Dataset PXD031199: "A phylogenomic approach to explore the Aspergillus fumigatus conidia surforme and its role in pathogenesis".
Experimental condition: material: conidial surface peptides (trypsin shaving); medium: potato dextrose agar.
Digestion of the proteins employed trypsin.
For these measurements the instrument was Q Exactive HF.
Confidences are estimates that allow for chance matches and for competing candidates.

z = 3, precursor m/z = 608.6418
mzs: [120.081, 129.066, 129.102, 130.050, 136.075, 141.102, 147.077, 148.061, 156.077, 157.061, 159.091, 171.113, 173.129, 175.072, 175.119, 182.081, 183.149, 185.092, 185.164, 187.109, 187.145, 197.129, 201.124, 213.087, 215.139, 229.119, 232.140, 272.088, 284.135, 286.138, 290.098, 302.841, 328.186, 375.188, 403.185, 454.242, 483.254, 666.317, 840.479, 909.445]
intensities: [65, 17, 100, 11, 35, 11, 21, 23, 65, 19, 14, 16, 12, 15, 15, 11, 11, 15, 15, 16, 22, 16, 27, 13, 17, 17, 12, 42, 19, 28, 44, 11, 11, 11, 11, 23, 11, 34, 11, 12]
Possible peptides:
1) SSDLVADVKAATPDGLGAH (highly likely, 90%)
PTMs: none
Theoretical neutral mass: 1822.9061 Da
Intensity explained: 40%
Backbone bonds with an ion: 8 of 18
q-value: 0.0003
Observed mass: 1822.904 Da
Cleavage: one end was not made by the enzyme
Residues the ladder does not order: V5-K9, A10-T12, P13-D14, G15-L16, G17-A18
Assignments:
156.077 y1
290.098 b3
272.088 b3-H2O
666.317 y7
286.138 int(VAD)
454.242 y5
147.077 a2
284.135 y3
157.061 b2-H2O
175.072 b2
909.445 y10
403.185 b4
375.188 y8-H2O^2+
328.186 int(DLV)